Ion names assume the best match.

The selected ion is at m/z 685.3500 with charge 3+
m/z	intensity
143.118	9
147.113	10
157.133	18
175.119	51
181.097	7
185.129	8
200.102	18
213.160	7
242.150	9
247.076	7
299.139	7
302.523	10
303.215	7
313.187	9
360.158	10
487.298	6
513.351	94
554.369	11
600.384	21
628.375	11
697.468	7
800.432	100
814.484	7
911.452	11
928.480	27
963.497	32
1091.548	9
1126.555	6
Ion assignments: y1 +R (175.119) | y2 +K (303.215) | y4 +PL (513.351) | y5 +D (628.375) | y8 +QGD (928.480) | y9 +Y (1091.548) | b5 (554.369) | b7 +MD (800.432) | b8 +Y (963.497) | b9 +Y (1126.555) | y8-NH3 (911.452) | int AQ (200.102) | int QI (242.150) | int MD (247.076) | int AQI (313.187) | int IMD (360.158)
Best match: KAQIIMDYYQGDDPLKR, confident, 99%
Modifications: none
Chemical formula: C91H144N24O28S
Matched intensity: 78%
Bond coverage: 8 of 16
Residues the ladder does not order: K1-I5, M6-D7, Q10-D12, P14-L15

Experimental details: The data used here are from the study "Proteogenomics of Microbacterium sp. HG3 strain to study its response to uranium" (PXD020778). The material is from Microbacterium sp. Protein cleavage by trypsin. Source instrument: Q Exactive HF.